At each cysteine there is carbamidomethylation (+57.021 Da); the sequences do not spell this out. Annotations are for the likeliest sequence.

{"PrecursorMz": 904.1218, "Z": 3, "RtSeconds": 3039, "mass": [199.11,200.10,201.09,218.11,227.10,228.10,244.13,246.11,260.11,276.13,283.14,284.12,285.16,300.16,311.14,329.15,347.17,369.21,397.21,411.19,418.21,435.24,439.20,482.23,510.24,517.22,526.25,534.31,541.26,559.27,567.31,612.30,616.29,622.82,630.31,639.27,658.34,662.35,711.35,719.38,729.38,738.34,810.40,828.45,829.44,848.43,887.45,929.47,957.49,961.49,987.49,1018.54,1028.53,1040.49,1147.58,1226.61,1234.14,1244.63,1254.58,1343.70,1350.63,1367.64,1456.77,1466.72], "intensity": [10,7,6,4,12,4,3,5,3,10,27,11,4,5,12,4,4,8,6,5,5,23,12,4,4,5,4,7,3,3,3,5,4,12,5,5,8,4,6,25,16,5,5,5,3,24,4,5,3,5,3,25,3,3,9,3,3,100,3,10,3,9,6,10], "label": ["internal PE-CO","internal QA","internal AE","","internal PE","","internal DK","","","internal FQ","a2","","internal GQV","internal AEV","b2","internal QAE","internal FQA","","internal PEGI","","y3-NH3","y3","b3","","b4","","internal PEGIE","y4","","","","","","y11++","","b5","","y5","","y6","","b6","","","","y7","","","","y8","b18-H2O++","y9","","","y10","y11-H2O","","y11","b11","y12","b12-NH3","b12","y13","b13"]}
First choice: YFQAEVASDDKLVPEGIEGQVPYR 99%
Calculated mass: 2709.3286 Da; Explained intensity: 76%; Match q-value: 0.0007; Organism: Streptomyces peucetius; Precursor neutral mass: 2709.344 Da

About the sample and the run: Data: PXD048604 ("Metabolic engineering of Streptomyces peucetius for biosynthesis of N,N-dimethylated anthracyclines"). This sample is of Streptomyces peucetius subsp. caesius origin. Proteolysis was carried out with trypsin. The mass spectrometer used was Q Exactive HF, with HCD as the fragmentation method.